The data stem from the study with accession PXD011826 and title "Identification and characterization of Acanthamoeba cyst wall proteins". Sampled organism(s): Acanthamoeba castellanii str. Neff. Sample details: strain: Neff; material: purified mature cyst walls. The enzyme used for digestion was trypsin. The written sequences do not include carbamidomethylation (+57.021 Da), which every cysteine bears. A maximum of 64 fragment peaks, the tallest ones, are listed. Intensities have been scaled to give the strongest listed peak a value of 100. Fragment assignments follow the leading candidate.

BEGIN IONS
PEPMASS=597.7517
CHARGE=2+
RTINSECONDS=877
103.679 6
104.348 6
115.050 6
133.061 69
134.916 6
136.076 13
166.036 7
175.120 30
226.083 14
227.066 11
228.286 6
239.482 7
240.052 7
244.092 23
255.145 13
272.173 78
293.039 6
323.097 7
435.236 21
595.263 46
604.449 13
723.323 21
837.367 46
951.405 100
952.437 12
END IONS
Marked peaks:
  175.120 y(1) +R
  272.173 y(2) +P
  435.236 y(3) +Y
  595.263 y(4) +C
  723.323 y(5) +Q
  837.367 y(6) +N
  951.405 y(7) +N
  244.092 b(2) +DQ
  255.145 y(2)-NH3
  226.083 b(2)-H2O
  227.066 b(2)-NH3
  136.076 Imm-Y
Top hit: DQNNQCYPR
Probability correct: 0.99
Elemental formula: C47H71N17O18S
Monoisotopic mass: 1193.4884 Da
Explained intensity: 72%
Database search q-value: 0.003
Protein: IgA-specific serine endopeptidase (ACA1_188350, L8GSH0)
Residues: 52-60
Organism: Acanthamoeba castellanii
Measured neutral mass: 1193.489 Da
Residues the ladder does not order: D1-Q2